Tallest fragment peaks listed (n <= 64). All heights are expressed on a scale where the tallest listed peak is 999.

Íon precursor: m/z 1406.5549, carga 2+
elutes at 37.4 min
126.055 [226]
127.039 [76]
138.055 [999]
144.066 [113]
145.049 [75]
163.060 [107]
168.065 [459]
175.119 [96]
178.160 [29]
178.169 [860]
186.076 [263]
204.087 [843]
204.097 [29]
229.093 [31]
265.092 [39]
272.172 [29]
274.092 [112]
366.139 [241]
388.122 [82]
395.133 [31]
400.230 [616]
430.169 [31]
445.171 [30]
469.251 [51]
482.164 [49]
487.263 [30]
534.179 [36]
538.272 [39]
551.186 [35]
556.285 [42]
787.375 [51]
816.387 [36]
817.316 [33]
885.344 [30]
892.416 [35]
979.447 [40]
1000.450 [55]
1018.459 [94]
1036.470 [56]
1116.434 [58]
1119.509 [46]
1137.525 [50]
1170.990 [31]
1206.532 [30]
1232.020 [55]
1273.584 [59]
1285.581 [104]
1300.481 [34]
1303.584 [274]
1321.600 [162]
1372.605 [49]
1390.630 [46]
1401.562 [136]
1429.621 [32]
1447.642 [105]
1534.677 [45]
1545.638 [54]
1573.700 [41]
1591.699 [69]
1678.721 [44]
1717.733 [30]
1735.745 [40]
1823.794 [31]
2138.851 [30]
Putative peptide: GGGGNSSSSGSGSGSGSGSPSTGSSGSSSS[Phospho]PGAR
Confidence: 65%
Not ruled out: GGGGNSSSSGSGSGSGSGSPSTGSSGSSS[Phospho]SPGAR (20%); other (15%)
Annotation for the leading candidate:
| m/z | ion |
|---|---|
| 400.230 | y4 |
| 1303.584 | y15-H3PO4 |
| 1401.562 | y15 |
| 1447.642 | y17-H3PO4 |
| 175.119 | y1 |
| 1018.459 | y12-H3PO4 |
| 1591.699 | y19-H3PO4 |
| 1116.434 | y12 |
| 1545.638 | y17 |
| 469.251 | y5-H3PO4 |
| 787.375 | y9-H3PO4 |
| 1390.630 | y16-H3PO4 |
| 1119.509 | y13-H3PO4 |
| 1534.677 | y18-H3PO4 |
| 1678.721 | y20-H3PO4 |
| 556.285 | y6-H3PO4 |
| 1735.745 | y21-H3PO4 |
| 817.316 | b11-H2O |
| 229.093 | b4 |
| 430.169 | b6 |
| 885.344 | y9 |
| 1206.532 | y14-H3PO4 |

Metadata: Sample conditions: organism: Mus musculus; material: brain; treatment: untreated; extract: C18 desalting, MAX then HILIC glycopeptide enrichment. The proteins had been digested by trypsin. How were the spectra acquired? On Orbitrap Fusion Lumos, using HCD.